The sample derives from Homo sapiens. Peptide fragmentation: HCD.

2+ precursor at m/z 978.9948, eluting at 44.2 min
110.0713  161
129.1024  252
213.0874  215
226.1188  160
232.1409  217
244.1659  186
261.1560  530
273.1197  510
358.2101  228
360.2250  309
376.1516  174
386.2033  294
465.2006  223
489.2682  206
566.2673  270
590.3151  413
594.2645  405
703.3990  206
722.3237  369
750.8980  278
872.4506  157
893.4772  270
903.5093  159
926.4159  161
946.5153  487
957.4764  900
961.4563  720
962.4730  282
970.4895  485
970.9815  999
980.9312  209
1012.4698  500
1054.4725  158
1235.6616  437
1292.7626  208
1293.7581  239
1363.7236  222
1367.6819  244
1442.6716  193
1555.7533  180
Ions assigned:
ion	m/z
y2	261.1560
y3	360.2250
y4	489.2682
y5	590.3151
y6	703.3990
y8	903.5093
y11	1235.6616
y12	1363.7236
y13²⁺	750.8980
b7	594.2645
b8	722.3237
b10	926.4159
b11	1054.4725
b14	1367.6819
y1-H2O	129.1024
a7	566.2673
precursor-NH3²⁺	970.4895
immonium H	110.0713
Likeliest peptide: GGGGDIHQGFQSLLTEVNK - 99%
Formula: C84H133N25O29
Matched intensity: 41%
Cleavages seen: 10 of 18
Protein: Serpin B6 (SERPINB6, P35237)
Protein positions: 63-81
Taxon: Homo sapiens
Measured neutral mass: 1955.975 Da